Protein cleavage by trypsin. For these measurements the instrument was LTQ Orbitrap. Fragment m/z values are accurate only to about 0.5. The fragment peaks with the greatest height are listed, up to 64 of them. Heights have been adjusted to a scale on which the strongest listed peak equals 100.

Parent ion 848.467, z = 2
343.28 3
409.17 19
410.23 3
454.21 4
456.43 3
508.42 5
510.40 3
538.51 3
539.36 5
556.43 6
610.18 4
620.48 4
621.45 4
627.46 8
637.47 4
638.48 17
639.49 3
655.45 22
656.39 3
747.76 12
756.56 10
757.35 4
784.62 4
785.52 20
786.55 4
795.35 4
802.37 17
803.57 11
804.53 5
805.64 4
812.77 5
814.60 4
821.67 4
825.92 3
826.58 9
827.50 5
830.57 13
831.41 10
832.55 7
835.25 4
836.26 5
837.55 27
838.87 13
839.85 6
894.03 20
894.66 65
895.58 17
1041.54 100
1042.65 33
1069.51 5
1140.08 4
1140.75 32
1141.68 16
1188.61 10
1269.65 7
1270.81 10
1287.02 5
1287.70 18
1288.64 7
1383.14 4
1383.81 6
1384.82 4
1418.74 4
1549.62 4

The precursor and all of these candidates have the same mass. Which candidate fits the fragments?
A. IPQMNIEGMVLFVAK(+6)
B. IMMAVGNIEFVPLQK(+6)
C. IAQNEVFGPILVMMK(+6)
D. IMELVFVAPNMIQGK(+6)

C

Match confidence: 99%
Identified fragments:
409.17 → b4-H2O
538.51 → b5-H2O
539.36 → b5-NH3
556.43 → b5
627.46 → y5
637.47 → b6-H2O
638.48 → b6-NH3
639.49 → b6-NH3 M+1
655.45 → b6
656.39 → b6 M+1
756.56 → y13²⁺
784.62 → b7-H2O
785.52 → b7-NH3
786.55 → b7-NH3 M+1
802.37 → b7
803.57 → b7 M+1
837.55 → y7
894.66 → y8
895.58 → y8 M+1
1041.54 → y9
1042.65 → y9 M+1
1069.51 → b10
1140.75 → y10
1141.68 → y10 M+1
1269.65 → y11
1383.81 → y12